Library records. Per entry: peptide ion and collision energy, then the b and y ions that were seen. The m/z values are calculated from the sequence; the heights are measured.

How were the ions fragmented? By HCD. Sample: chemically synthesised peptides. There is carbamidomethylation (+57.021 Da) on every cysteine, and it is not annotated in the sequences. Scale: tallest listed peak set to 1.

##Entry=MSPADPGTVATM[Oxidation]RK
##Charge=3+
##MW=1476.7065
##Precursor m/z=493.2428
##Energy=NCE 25
976.524  0.07 = y9+
673.840  0.26 = y13++
630.324  1.00 = y12++
622.334  0.05 = y5+
581.798  0.12 = y11++
551.297  0.02 = y4+
546.279  0.12 = y10++
488.766  0.38 = y9++
219.080  0.21 = b2+

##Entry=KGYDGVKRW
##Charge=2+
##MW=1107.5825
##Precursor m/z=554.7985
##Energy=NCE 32
980.495  1.00 = y8+
923.473  0.28 = y7+
760.410  0.36 = y6+
748.399  0.05 = b7+
645.383  0.61 = y5+
620.304  0.04 = b6+
588.362  0.04 = y4+
490.751  0.24 = y8++
489.293  0.09 = y3+
464.214  0.28 = b4+
452.754  0.14 = b8++
380.709  0.05 = y6++
361.198  0.03 = y2+
349.187  0.10 = b3+
323.195  0.05 = y5++
186.124  0.07 = b2+

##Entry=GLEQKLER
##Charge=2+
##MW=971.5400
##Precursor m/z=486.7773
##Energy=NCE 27
802.442  1.00 = y6+
798.436  0.16 = b7+
673.399  0.96 = y5+
669.393  0.10 = b6+
556.309  0.04 = b5+
545.341  0.75 = y4+
458.267  0.40 = y7++
428.214  0.12 = b4+
417.246  0.71 = y3+
401.725  0.70 = y6++
337.203  0.29 = y5++
304.162  0.30 = y2+
300.155  0.23 = b3+
273.174  0.01 = y4++
175.119  0.39 = y1+
171.113  0.82 = b2+